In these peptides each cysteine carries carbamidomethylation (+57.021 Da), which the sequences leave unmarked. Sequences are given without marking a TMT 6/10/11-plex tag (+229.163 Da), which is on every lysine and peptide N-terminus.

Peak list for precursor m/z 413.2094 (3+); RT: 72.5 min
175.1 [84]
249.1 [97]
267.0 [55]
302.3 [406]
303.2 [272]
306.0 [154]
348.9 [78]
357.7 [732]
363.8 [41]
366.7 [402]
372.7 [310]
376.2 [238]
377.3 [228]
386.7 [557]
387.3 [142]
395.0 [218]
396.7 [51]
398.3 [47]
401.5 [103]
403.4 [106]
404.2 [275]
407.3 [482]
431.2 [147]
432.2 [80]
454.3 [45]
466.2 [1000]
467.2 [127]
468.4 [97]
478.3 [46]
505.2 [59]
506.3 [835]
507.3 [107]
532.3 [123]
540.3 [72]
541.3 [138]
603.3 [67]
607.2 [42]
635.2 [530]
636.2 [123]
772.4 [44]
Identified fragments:
y1	175.1
y4(2+)	302.3
y2	303.2
y5(2+)	366.7
b4(2+)	386.7
p-H2O(3+)	407.3
y6(2+)	431.2
y3	466.2
y3 isotope	467.2
a2	478.3
b2	506.3
b2 isotope	507.3
b6(2+)	532.3
y4	603.3
b3	635.2
b3 isotope	636.2
b4	772.4
Hits: {"FEEHYQR": "99%"}
Chemical formula: C53[13C]4H81N14[15N]O16 | Calculated mass: 1236.6090 Da | Explained intensity: 61% | Bond coverage: 6 of 6 | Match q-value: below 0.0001 | Measured neutral mass: 1236.606 Da

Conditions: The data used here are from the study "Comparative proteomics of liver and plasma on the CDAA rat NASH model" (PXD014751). The material is from Rattus norvegicus. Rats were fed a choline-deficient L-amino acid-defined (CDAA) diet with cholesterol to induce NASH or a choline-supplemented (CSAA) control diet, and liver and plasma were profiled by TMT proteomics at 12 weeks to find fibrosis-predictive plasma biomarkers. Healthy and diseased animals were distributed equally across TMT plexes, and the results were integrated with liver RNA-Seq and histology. Recorded for this sample: strain: Han Wistar (RjHan:WI); time: 12 weeks on diet; diet: CDAA and CSAA animals mixed in one TMT plex. The sample was digested using trypsin. Setup: Orbitrap Fusion Lumos, CID. Fragment tolerance: 0.5 m/z.